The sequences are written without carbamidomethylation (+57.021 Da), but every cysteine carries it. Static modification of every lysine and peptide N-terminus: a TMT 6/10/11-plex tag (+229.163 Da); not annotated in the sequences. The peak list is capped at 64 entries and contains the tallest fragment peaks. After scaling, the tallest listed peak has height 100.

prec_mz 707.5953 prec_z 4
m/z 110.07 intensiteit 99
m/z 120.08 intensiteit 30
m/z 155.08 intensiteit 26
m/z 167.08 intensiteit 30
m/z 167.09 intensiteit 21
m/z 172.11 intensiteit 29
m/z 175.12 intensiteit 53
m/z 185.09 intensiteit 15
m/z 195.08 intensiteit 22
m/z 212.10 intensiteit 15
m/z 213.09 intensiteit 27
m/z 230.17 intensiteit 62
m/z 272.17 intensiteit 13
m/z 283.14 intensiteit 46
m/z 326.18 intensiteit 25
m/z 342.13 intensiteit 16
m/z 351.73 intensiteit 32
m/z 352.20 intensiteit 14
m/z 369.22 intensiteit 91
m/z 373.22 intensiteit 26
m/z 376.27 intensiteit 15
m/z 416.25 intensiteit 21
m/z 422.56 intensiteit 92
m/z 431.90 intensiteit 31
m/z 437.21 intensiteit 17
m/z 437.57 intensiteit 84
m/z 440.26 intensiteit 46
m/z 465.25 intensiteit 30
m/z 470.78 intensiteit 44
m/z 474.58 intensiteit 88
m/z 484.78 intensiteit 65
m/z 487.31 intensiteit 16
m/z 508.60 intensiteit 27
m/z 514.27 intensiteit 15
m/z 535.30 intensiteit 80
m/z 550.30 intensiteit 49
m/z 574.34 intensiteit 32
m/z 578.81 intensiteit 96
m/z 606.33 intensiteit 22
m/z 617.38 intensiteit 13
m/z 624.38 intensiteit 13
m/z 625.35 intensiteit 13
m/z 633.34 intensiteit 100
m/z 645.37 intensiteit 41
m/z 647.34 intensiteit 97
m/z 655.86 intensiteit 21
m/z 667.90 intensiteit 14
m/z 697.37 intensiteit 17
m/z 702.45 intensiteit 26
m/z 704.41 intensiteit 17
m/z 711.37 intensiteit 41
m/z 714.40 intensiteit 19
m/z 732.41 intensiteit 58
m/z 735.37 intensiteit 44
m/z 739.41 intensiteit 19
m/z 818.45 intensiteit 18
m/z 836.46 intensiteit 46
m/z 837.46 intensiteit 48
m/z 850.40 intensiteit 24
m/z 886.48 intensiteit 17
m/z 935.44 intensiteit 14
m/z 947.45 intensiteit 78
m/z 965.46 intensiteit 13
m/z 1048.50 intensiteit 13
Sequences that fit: {"KDEHMGHQFLTPDEAPS(ph)PPR": 0.99}
Mass error: -1.6 ppm; Intensity explained: 51%; Bond coverage: 10 of 19; Protein: Palmitoyltransferase ZDHHC14 (ZDHHC14, Q8IZN3); Position in protein: 430-449; Organism: Homo sapiens; Observed mass: 2826.352 Da; Order taken from the database: K1-D2, F9-S17
Ion assignments: imm. H = 110.07 | imm. F = 120.08 | y1+ = 175.12 | int(PD-CO) = 185.09 | int(PD) = 213.09 | intact tag = 230.17 | y2+ = 272.17 | int(PDE) = 342.13 | b2++ = 351.73 | y3-NH3+ = 352.20 | y3+ = 369.22 | b3++ = 416.25 | b7+++ = 431.90 | b8+++ = 474.58 | b4++ = 484.78 | y5-H3PO4+ = 535.30 | b5++ = 550.30 | b6++ = 578.81 | y6-H3PO4+ = 606.33 | b7++ = 647.34 | b2+ = 702.45 | b8++ = 711.37 | y7-H3PO4+ = 735.37 | y8-H3PO4+ = 850.40 | y9-H3PO4+ = 947.45 | y10-H3PO4+ = 1048.50

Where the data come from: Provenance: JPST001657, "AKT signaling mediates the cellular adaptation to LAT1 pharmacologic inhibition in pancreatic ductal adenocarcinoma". The material is from Homo sapiens. The peptides result from digestion with trypsin. Recorded on Q Exactive.